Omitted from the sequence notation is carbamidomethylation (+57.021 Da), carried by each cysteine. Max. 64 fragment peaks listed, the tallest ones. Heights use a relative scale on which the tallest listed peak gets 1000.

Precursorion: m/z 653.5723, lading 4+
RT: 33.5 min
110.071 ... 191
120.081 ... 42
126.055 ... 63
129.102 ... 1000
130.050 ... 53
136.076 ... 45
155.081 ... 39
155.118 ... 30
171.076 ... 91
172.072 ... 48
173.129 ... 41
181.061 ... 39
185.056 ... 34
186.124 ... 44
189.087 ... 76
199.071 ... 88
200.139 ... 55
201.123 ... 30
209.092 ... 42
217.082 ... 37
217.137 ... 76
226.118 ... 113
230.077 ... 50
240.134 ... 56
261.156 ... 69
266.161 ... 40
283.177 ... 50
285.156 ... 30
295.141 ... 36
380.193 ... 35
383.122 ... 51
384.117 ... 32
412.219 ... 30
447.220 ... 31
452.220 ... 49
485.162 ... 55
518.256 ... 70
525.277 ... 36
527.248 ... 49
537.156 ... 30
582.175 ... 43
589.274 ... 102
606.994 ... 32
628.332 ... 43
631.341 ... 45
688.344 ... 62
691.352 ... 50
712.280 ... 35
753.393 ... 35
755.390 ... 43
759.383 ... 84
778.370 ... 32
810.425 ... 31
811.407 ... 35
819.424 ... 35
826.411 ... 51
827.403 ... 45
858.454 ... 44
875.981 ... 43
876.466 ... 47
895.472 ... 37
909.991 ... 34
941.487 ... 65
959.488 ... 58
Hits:
  ESDNGNIMIQKHDGITVAVHKM(ox)AS, secure
Calculated mass: 2610.2530 Da; Cleavages seen: 12 of 23; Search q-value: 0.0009; From protein: Ragulator complex protein LAMTOR5 (LAMTOR5, O43504); Protein positions: 68-91; Organism: Homo sapiens; Order not shown by the fragments: E1-S2, D3-I7, H12-I15, K21-S24
Fragment annotation: y(4) (452.220); y(5) (589.274); y(5)++ (295.141); y(6) (688.344); y(7) (759.383); y(7)++ (380.193); y(8) (858.454); y(9) (959.488); y(13)++ (691.352); y(14)++ (755.390); y(15)++ (819.424); y(16)++ (875.981); y(17)++ (941.487); b(2) (217.082); y(5)-CH4SO (525.277); y(15)-H2O++ (810.425); b(2)-H2O (199.071); b(5)-H2O (485.162); b(7)-H2O (712.280); a(2) (189.087); internal GNI (285.156); imm. H (110.071)

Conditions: The biological material was derived from Homo sapiens. Experimental condition: strain: BT245; material: cells; genotype: H3K27M knockout (mutant H3F3A allele disrupted); health: diffuse midline glioma, H3K27-altered; treatment: untreated; medium: tumour stem medium; extract: HLA class I immunoprecipitation (W6/32). The peptides were analyzed without enzymatic digestion. Tandem mass spectra were obtained on Orbitrap Exploris 480 by means of HCD fragmentation.